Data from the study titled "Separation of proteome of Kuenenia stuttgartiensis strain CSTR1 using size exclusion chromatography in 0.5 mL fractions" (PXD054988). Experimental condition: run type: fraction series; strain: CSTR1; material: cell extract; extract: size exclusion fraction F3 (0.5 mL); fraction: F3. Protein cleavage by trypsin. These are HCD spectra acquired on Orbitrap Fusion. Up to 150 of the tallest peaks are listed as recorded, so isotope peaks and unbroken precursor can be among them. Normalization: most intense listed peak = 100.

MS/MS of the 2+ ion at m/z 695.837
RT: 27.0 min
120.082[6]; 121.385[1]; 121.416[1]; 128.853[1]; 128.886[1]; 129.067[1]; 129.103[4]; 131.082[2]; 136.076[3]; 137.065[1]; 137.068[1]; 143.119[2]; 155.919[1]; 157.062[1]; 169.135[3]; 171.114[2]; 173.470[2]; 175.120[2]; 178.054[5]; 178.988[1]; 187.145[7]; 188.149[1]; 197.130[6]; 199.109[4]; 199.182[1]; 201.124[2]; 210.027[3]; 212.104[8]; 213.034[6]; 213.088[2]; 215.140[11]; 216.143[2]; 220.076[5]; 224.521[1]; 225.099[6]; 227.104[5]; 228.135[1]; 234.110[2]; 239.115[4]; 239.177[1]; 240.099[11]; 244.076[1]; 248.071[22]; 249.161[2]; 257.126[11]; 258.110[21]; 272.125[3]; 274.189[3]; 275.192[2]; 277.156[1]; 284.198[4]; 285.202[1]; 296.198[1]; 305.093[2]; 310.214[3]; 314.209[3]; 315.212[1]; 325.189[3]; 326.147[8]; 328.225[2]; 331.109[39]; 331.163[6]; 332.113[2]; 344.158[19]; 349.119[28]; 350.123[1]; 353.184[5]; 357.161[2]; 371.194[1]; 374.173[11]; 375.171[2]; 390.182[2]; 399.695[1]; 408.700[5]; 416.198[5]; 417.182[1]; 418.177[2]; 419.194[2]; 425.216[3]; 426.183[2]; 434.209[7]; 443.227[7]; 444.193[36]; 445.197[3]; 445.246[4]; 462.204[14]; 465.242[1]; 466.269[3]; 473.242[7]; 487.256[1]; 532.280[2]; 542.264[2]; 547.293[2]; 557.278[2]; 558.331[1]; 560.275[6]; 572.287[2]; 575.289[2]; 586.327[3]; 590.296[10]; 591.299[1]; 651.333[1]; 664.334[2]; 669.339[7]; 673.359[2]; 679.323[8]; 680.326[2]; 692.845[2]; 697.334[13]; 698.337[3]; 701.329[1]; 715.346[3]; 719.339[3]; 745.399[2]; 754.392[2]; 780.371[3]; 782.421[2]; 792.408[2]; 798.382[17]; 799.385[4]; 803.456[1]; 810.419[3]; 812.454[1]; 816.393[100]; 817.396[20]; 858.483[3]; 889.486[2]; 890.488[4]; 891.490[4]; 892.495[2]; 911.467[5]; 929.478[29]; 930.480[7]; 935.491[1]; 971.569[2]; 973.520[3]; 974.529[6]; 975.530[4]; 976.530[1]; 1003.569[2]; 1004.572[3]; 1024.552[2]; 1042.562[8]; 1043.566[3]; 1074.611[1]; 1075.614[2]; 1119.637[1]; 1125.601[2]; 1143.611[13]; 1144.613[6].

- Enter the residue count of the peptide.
  Peptide length = 12 residues.

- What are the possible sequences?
  * SC(cam)TIIPEFVSHT (firm, 99%)

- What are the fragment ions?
  257.126 [y_2], 344.158 [y_3], 443.227 [y_4], 590.296 [y_5], 719.339 [y_6], 816.393 [y_7], 408.700 [y_7²⁺], 929.478 [y_8], 465.242 [y_8²⁺], 1042.562 [y_9], 1143.611 [y_10], 248.071 [b_2], 349.119 [b_3], 462.204 [b_4], 575.289 [b_5], 239.115 [y_2-H2O], 326.147 [y_3-H2O], 425.216 [y_4-H2O], 572.287 [y_5-H2O], 701.329 [y_6-H2O], 798.382 [y_7-H2O], 399.695 [y_7-H2O²⁺], 911.467 [y_8-H2O], 1024.552 [y_9-H2O], 1125.601 [y_10-H2O], 331.109 [b_3-H2O], 444.193 [b_4-H2O], 557.278 [b_5-H2O], 220.076 [a_2], 434.209 [a_4], 547.293 [a_5], 187.145 [internal-TI-CO], 197.130 [internal-TI-H2O], 199.109 [internal-PE-CO], 215.140 [internal-TI], 225.099 [internal-SH], 227.104 [internal-PE], 310.214 [internal-TII-H2O], 328.225 [internal-TII], 357.161 [internal-C(cam)TI-H2O], 374.173 [internal-PEF], 375.171 [internal-C(cam)TI], 473.242 [internal-PEFV], 487.256 [internal-IPEF], 560.275 [internal-PEFVS], 697.334 [internal-PEFVSH], 120.082 [imm(F)], 188.149 [internal-TI-CO iso1], 216.143 [internal-TI iso1], 332.113 [b_3-H2O iso1], 350.123 [b_3 iso1], 445.197 [b_4-H2O iso1], 591.299 [y_5 iso1], 698.337 [internal-PEFVSH iso1], 799.385 [y_7-H2O iso1], 817.396 [y_7 iso1], 930.480 [y_8 iso1], 1043.566 [y_9 iso1], 1144.613 [y_10 iso1]

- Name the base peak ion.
  You are looking at y_7 at m/z 816.393, which corresponds to the last 7 residues (PEFVSHT), charge 1+.

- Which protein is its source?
  Small ribosomal subunit protein uS19 (rpsS, Q1Q153, Kuenenia stuttgartiensis), residues 38 to 49.

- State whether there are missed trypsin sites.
  Zero missed sites.

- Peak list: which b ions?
  b2, b3, b4 and b5.